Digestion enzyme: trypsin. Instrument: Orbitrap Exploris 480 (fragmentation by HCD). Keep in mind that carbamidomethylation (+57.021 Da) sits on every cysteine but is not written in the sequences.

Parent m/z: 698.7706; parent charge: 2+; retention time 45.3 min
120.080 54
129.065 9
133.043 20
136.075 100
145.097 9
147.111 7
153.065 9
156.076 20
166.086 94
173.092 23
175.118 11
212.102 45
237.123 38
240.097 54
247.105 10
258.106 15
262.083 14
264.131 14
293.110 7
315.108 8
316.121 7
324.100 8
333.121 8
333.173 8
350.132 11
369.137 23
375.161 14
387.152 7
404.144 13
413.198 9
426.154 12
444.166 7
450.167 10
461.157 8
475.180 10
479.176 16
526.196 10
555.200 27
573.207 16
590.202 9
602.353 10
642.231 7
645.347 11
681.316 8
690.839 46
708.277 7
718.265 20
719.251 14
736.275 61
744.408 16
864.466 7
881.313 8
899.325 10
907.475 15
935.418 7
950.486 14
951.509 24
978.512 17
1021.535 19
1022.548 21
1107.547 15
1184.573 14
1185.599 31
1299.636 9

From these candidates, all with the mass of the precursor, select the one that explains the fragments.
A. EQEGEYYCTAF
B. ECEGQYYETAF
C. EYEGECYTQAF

The answer is A.

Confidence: near certain, 99%
Matched peaks:
120.080,immonium F
133.043,immonium C(cam)
136.075,immonium Y
145.097,TA-CO internal
166.086,y1
173.092,TA internal
237.123,y2
240.097,b2-H2O
258.106,b2
262.083,CT internal
293.110,EY internal
315.108,CTA-H2O internal
324.100,YC internal
333.121,CTA internal
350.132,GEY internal
369.137,b3-H2O
387.152,b3
426.154,b4-H2O
444.166,b4
479.176,EGEY internal
555.200,b5-H2O
573.207,b5
708.277,a6
718.265,b6-H2O
719.251,b6-NH3
736.275,b6
881.313,b7-H2O
899.325,b7